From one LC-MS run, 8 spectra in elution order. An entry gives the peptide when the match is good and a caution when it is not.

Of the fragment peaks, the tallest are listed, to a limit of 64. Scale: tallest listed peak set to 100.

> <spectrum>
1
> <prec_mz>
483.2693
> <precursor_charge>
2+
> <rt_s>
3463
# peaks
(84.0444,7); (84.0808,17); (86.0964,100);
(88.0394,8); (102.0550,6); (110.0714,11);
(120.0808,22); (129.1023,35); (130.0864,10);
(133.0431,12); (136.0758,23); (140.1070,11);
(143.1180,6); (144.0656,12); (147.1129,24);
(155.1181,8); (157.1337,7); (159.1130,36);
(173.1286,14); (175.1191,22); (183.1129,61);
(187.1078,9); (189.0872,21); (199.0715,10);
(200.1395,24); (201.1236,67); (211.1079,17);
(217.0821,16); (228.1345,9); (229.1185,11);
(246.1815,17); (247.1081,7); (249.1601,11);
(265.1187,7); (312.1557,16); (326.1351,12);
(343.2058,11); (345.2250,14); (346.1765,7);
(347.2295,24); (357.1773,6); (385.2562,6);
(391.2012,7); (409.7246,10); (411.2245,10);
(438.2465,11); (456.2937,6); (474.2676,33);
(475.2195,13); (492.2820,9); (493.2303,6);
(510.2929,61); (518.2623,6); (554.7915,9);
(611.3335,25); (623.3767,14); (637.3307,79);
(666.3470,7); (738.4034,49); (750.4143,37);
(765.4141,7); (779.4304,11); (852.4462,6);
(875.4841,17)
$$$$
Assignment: LSVDYGK(+56.03)K
Estimated probability: 90%
Close rivals: n/a
Modifications: propionylation on K7
Bond coverage: 4 of 7
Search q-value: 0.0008
Residues the ladder does not order: D4-K7
Fragment annotation: 84.0808: imm(K-NH3), 86.0964: imm(L/I), 88.0394: imm(D), 129.1023: y1-H2O, 130.0864: y1-NH3, 136.0758: imm(Y), 147.1129: y1, 173.1286: a2, 183.1129: b2-H2O, 201.1236: b2, 474.2676: parent-H2O++, 666.3470: y5, 765.4141: y6, 852.4462: y7

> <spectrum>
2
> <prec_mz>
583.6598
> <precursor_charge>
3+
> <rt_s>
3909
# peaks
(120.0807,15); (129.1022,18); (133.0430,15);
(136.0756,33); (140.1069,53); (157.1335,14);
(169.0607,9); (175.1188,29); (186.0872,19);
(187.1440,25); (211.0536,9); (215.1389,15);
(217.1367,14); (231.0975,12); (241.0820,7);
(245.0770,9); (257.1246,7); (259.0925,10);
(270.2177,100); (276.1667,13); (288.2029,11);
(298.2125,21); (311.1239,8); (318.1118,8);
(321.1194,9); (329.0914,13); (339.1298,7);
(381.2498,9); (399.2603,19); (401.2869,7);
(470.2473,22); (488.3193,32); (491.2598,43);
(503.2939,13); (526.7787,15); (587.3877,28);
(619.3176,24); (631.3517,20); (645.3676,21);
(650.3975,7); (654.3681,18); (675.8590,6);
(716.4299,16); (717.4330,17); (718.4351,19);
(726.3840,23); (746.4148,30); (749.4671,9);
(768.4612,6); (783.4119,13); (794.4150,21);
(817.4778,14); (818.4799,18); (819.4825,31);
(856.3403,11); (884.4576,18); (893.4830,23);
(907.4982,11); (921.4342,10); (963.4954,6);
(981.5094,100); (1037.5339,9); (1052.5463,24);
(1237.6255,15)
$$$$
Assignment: K(+56.03)ITIGQAPTEK(+56.03)GHTR
Estimated probability: 90%
Close rivals: n/a
Modifications: propionylation on K1 and propionylation on K11
Bond coverage: 11 of 14
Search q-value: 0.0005
Residues the ladder does not order: K1-I2, G5-Q6, G12-H13
Fragment annotation: 157.1335: a1, 175.1188: y1, 186.0872: internal GQ, 187.1440: internal IT-CO, 215.1389: internal IT, 231.0975: internal TE, 257.1246: internal GQA, 270.2177: a2, 276.1667: y2, 298.2125: b2, 381.2498: b3-H2O, 399.2603: b3, 470.2473: y4, 491.2598: y8++, 526.7787: y9++, 619.3176: y11++, 654.3681: y5, 675.8590: y12++, 726.3840: y13++, 768.4612: b7, 783.4119: y6, 884.4576: y7, 963.4954: y8-H2O, 981.5094: y8, 1052.5463: y9, 1237.6255: y11

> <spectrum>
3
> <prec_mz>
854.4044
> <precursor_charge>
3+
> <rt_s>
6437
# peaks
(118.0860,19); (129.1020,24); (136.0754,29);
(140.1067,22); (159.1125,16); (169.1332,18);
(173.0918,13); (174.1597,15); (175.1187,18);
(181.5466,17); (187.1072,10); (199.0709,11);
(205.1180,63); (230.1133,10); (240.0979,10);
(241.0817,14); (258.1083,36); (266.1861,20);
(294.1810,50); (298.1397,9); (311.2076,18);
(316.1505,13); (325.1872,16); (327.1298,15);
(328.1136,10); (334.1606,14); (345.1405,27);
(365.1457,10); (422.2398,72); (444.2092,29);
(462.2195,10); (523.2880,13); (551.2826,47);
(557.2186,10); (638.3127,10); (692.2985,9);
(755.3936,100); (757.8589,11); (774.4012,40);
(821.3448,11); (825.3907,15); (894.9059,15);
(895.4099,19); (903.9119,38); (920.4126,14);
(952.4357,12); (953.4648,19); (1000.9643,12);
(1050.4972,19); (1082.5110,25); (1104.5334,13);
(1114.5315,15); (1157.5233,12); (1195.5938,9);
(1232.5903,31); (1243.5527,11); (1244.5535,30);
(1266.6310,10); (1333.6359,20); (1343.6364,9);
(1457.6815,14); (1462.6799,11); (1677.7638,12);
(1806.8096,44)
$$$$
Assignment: unassigned

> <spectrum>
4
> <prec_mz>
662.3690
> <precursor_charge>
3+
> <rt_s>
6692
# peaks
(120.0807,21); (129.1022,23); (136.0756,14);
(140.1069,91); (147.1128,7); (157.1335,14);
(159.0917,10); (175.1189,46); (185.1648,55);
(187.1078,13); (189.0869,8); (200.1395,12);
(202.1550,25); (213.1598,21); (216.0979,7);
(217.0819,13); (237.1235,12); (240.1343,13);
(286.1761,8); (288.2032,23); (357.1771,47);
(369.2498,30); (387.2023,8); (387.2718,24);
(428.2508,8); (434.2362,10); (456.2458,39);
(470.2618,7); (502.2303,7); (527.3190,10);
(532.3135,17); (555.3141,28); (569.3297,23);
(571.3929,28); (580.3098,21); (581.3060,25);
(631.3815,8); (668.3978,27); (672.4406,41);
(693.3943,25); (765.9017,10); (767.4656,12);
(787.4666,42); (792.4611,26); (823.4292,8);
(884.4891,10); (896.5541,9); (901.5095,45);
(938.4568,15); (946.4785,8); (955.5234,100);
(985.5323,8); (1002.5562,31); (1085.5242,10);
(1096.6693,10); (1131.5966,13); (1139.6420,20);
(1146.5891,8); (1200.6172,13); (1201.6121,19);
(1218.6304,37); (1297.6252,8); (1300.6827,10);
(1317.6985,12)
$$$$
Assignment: IVDGK(+56.03)VVSETNDTK(+56.03)VLR
Estimated probability: 90%
Close rivals: n/a
Modifications: propionylation on K5 and propionylation on K14
Bond coverage: 13 of 16
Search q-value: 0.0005
Residues the ladder does not order: I1-V2, D3-K5
Fragment annotation: 175.1189: y1, 185.1648: a2, 187.1078: internal VS, 189.0869: internal SE-CO, 213.1598: b2, 216.0979: internal TN, 217.0819: internal SE, 286.1761: internal TK(+56.03), 288.2032: y2, 357.1771: internal DGK(+56.03), 387.2718: y3, 456.2458: internal VDGK(+56.03), 569.3297: b5, 571.3929: y4, 668.3978: b6, 672.4406: y5, 767.4656: b7, 787.4666: y6, 884.4891: y7-NH3, 901.5095: y7, 985.5323: y8-NH3, 1002.5562: y8, 1131.5966: y9, 1200.6172: y10-H2O, 1201.6121: y10-NH3, 1218.6304: y10, 1300.6827: y11-NH3, 1317.6985: y11

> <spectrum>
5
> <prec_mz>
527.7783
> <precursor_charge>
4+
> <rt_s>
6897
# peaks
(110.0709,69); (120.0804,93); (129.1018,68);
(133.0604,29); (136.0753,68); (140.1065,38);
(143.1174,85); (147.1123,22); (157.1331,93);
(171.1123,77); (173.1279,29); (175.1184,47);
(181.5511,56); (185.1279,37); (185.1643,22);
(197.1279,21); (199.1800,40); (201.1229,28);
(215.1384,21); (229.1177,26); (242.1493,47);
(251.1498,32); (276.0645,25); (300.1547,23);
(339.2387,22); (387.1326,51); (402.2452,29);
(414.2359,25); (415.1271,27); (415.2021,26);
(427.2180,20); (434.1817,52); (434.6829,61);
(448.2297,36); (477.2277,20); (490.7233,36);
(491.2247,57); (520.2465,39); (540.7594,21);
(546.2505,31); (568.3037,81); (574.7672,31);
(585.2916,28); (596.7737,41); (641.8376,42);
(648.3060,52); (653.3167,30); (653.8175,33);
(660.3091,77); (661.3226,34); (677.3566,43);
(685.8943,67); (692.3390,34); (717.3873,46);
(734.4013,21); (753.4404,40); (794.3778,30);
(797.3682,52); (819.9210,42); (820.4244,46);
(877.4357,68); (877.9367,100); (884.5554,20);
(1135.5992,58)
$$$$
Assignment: VAAIDN(+0.98)GLAFPLKHPDSWR
Estimated probability: 95%
Close rivals: n/a
Modifications: deamidation on N6
Bond coverage: 12 of 18
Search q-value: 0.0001
Residues the ladder does not order: V1-A2, G7-L8, P11-K13, P15-D16, S17-W18
Fragment annotation: 110.0709: imm(H), 120.0804: imm(F), 143.1174: a2, 171.1123: b2, 175.1184: y1, 242.1493: b3, 300.1547: internal AID, 339.2387: internal PLK, 448.2297: y3, 568.3037: y9++, 585.2916: b6, 641.8376: y10++, 660.3091: y5, 677.3566: y11++, 797.3682: y6, 819.9210: y14++, 820.4244: y14++ isotope, 877.4357: y15++, 877.9367: y15++ isotope, 1135.5992: y9

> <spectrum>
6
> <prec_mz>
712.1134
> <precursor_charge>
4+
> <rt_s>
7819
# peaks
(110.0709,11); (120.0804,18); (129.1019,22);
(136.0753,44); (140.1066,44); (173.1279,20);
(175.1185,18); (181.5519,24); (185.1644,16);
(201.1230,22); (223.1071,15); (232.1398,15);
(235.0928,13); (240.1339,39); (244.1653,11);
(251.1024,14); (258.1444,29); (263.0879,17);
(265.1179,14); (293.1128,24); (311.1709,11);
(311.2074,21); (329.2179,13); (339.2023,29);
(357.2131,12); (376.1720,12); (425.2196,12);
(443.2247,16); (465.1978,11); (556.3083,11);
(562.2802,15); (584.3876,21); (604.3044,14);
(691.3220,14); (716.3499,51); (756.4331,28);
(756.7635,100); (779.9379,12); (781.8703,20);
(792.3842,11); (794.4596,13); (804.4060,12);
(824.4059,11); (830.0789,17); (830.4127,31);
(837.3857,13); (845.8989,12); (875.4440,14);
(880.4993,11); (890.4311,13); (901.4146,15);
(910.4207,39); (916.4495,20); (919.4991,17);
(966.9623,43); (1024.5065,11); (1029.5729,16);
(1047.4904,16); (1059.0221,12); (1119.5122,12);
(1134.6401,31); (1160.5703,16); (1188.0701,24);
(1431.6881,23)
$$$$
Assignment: VGTVIGSNK(+56.03)LEQMPSKEDAIEHFMK as its M+1 isotope
Estimated probability: 90%
Close rivals: n/a
Modifications: propionylation on K9
Bond coverage: 15 of 24
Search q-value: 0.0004
Residues the ladder does not order: V1-T3, G6-N8, P14-K16, E17-D18, F23-K25
Fragment annotation: 110.0709: imm(H), 120.0804: imm(F), 129.1019: a2, 240.1339: b3-H2O, 258.1444: b3, 329.2179: a4, 339.2023: b4-H2O, 357.2131: b4, 425.2196: y3, 443.2247: internal GSNK(+56.03), 562.2802: y4, 691.3220: y5, 716.3499: y12++, 781.8703: y13++, 792.3842: y20+++, 804.4060: y6, 830.0789: y21+++, 830.4127: y21+++ isotope, 837.3857: y14-NH3++, 845.8989: y14++, 875.4440: y7, 901.4146: y15-H2O++, 910.4207: y15++, 966.9623: y16++, 1059.0221: y17++, 1119.5122: y9, 1188.0701: y20++, 1431.6881: y12

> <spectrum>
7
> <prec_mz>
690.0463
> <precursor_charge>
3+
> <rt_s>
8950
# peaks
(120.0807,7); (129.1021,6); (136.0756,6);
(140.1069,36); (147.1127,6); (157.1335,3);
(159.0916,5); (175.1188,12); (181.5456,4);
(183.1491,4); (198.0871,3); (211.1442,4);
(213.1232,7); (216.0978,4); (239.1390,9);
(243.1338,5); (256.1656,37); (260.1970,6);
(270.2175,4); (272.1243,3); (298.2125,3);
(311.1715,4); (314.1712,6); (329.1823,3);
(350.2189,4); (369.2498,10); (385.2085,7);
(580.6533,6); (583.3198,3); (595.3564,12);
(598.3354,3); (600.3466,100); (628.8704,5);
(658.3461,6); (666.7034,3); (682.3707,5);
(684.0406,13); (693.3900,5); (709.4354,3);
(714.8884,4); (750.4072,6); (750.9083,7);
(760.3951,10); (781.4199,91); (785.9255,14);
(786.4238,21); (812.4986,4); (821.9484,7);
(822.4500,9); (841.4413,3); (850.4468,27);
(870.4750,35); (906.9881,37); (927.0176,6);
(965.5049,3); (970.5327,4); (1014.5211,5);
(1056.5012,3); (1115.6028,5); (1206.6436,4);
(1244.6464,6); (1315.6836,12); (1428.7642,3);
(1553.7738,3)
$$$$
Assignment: AK(+56.03)LEAAIAEAEERGELALK
Estimated probability: 90%
Close rivals: n/a
Modifications: propionylation on K2
Bond coverage: 10 of 18
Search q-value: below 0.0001
Residues the ladder does not order: A1-K2, A10-A17
Fragment annotation: 129.1021: y1-H2O, 147.1127: y1, 239.1390: b2-NH3, 256.1656: b2, 260.1970: y2, 272.1243: internal EAA, 298.2125: internal LAL, 314.1712: internal LEA, 369.2498: b3, 385.2085: internal LEAA, 658.3461: y12++, 684.0406: parent-H2O+++, 714.8884: y13++, 750.4072: y14++, 750.9083: y14++ isotope, 785.9255: y15++, 786.4238: y15++ isotope, 841.4413: y16-H2O++, 850.4468: y16++, 906.9881: y17++, 1115.6028: y10, 1244.6464: y11, 1315.6836: y12, 1428.7642: y13

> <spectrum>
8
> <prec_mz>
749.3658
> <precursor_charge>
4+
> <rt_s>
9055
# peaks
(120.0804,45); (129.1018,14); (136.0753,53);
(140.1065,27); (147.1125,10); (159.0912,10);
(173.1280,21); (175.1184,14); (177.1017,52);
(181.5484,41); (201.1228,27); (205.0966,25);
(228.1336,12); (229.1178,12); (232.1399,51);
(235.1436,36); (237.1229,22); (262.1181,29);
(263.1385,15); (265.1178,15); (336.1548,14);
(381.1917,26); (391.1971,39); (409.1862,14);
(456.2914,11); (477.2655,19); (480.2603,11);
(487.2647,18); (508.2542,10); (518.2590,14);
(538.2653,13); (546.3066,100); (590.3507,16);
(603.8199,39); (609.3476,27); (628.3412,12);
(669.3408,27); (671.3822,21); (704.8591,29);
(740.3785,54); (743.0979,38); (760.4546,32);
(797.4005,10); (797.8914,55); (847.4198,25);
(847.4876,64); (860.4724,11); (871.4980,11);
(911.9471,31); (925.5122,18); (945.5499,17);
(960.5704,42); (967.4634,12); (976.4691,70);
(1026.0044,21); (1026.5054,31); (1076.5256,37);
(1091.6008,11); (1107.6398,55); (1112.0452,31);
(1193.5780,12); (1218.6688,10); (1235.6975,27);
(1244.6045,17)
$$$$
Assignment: GFGFVTYATVEEVDAAMNARPHK(+57.02)VDGR
Estimated probability: 50%
Close rivals: GFGFVTYATVEEVDAAMNARPH(+57.02)KVDGR, 15%; GFGFVTYATVEEVDAAMNARPHKVD(+57.02)GR, 5%; other, 30%
Localization is not certain.
Fragment annotation (top candidate): 120.0804: imm(F), 136.0753: imm(Y), 173.1280: internal VT-CO, 175.1184: y1, 177.1017: a2, 201.1228: internal VT, 205.0966: b2, 229.1178: internal VE, 232.1399: y2, 237.1229: internal TY-CO, 262.1181: b3, 265.1178: internal TY, 336.1548: internal TYA, 381.1917: a4, 409.1862: b4, 480.2603: a5, 508.2542: b5, 603.8199: y10++, 669.3408: y11++, 704.8591: y12++, 740.3785: y13++, 797.8914: y14++, 847.4198: y15++, 911.9471: y16++, 967.4634: y17-H2O++, 976.4691: y17++, 1026.0044: y18++, 1026.5054: y18++ isotope, 1076.5256: y19++, 1112.0452: y20++, 1193.5780: y21++

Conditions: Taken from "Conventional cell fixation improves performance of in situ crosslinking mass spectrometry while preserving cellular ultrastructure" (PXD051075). The study's record names Escherichia coli and Homo sapiens. Experimental condition: strain: A549; material: cells; treatment: 4% formaldehyde fixation; dose: 1 mM labeling reagent; time: 30 min labeling; medium: Ham's F-12K with 10% FBS. Protein digestion was performed with trypsin. Mass spectrometer Orbitrap Eclipse, fragmentation HCD.